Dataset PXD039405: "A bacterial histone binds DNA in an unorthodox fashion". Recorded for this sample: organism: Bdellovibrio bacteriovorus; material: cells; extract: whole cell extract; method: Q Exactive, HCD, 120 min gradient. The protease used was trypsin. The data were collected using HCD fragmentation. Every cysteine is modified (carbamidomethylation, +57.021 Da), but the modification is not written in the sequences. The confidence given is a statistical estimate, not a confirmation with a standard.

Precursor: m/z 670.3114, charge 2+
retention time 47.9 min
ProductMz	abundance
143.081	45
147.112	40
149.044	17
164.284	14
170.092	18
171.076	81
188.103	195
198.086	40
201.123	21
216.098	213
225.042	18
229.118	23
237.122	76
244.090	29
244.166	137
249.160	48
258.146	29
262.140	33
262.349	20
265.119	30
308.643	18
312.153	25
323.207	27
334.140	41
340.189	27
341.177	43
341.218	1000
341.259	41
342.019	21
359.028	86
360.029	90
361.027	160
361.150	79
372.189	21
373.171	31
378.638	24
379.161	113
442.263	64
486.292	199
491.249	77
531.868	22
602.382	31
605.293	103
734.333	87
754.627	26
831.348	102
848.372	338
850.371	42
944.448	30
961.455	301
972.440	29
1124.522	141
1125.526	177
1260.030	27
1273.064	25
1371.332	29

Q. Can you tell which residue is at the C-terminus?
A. Lysine, i.e. K.

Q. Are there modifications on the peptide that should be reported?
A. Nope.

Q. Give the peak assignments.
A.
147.112,y1
262.140,y2
491.249,y4
605.293,y5
734.333,y6
848.372,y7
961.455,y8
1124.522,y9
216.098,b2
379.161,b3
372.189,y3-H2O
373.171,y3-NH3
944.448,y8-NH3
198.086,b2-H2O
361.150,b3-H2O
188.103,a2
237.122,TY-CO internal
244.090,NE internal
265.119,TY internal
1125.526,y9 13C

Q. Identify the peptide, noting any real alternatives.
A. NTYLNENTQDK, 0.99

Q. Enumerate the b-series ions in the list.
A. b2 and b3.